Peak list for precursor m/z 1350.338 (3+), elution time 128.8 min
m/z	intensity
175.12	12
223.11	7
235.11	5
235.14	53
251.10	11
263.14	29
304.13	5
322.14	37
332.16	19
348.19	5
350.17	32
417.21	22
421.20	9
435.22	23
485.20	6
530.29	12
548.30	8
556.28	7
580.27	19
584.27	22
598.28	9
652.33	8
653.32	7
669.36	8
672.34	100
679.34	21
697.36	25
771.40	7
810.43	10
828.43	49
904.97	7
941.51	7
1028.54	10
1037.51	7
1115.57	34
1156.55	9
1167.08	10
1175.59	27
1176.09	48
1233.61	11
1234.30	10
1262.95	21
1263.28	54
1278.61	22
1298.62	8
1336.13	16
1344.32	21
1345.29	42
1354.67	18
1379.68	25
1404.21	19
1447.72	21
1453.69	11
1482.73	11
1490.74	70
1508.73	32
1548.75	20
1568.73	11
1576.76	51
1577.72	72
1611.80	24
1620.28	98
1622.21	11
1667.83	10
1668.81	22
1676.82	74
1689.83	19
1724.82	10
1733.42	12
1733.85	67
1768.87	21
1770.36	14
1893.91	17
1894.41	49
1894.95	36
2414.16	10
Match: YVSYALLSGDSSVLEDRCLNGLKETYSSLGVPANSNAR (probable, 85%) or none of these (unlikely, 15%)
Intensity explained: 55%
Observed mass: 4047.992 Da
Stretches of unproven order: Y1-V2, G9-D10, S12-D16, R17-G30, V31-A37
Labelled peaks: 175.12 -> y1, 828.43 -> y8, 1175.59 -> y22++, 1490.74 -> y28++, 1576.76 -> y30++, 1620.28 -> y31++, 1676.82 -> y32++, 1768.87 -> y34++, 1893.91 -> y36++, 1262.95 -> y36+++, 263.14 -> b2, 350.17 -> b3, 584.27 -> b5, 697.36 -> b6, 810.43 -> b7, 1156.55 -> b11, 1167.08 -> y22-NH3++, 1667.83 -> y32-H2O++, 332.16 -> b3-H2O, 679.34 -> b6-H2O, 1233.61 -> b23-H2O++, 1298.62 -> b24-NH3++, 235.14 -> a2, 556.28 -> a5, 669.36 -> a6, 1344.32 -> p-H2O+++, 223.11 -> int. SY-CO, 235.11 -> int. YA, 251.10 -> int. SY, 304.13 -> int. SYA-H2O, 322.14 -> int. SYA, 348.19 -> int. YAL, 421.20 -> int. VSYA, 435.22 -> int. SYAL, 1176.09 -> y22++ 13C, 1263.28 -> y36+++ 13C, 1894.41 -> y36++ 13C

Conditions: Digestion enzyme: trypsin. The instrument used was Q Exactive.